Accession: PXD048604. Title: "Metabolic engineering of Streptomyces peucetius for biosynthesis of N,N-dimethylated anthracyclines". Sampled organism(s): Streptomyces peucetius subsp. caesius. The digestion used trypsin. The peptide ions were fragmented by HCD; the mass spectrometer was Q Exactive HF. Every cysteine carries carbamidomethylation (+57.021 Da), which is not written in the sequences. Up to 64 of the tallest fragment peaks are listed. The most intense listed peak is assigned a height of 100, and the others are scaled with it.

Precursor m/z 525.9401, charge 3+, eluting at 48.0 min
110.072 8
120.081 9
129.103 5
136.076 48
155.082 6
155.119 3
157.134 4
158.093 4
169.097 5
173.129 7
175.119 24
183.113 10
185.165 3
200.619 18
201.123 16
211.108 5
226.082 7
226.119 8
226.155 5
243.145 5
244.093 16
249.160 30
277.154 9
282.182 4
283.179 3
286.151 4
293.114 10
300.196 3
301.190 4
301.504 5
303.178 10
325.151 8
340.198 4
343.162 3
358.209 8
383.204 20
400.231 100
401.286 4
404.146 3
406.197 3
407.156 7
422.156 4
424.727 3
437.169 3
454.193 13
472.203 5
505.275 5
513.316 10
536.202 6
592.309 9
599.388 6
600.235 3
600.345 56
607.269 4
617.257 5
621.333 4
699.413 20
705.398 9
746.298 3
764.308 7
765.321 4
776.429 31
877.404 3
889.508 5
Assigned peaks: y1 (175.119), y3 (303.178), y4 (400.231), y4^2+ (200.619), y5 (513.316), y6 (600.345), y7 (699.413), b3 (343.162), b4 (472.203), b6 (764.308), b7 (877.404), y1-NH3 (158.093), y3-NH3 (286.151), y4-NH3 (383.204), b2-H2O (211.108), b3-H2O (325.151), b4-H2O (454.193), b5-H2O (617.257), b6-H2O (746.298), a2 (201.123), PG internal (155.082), NE-H2O internal (226.082), PGA internal (226.119), NE internal (244.093), EY internal (293.114), EYE-H2O internal (404.146), YEI internal (406.197), NEY internal (407.156), EYE internal (422.156), NEYE internal (536.202), imm(Y) (136.076)
Proposed sequence: EVNEYEIVSIPGAR
Est. probability: 99%
Precursor error: +2.8 ppm
Bonds covered: 9 of 13
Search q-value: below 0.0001
Source protein: Adenylyltransferase/sulfurtransferase MoeZ (moeZ, A0ABY6IB72)
Residues: 311-324
Protein's organism: Streptomyces peucetius
Measured neutral mass: 1574.798 Da
Order not fixed by the main ion series: E1-N3, Y5-E6, G12-A13
Likely interfering peptide: YLAISFGPKG, 2+, precursor 526.79. Ions: b2 (277.154), y3 (301.190), y4 (358.209), y5 (505.275), y6 (592.309), y7 (705.398), y8 (776.429)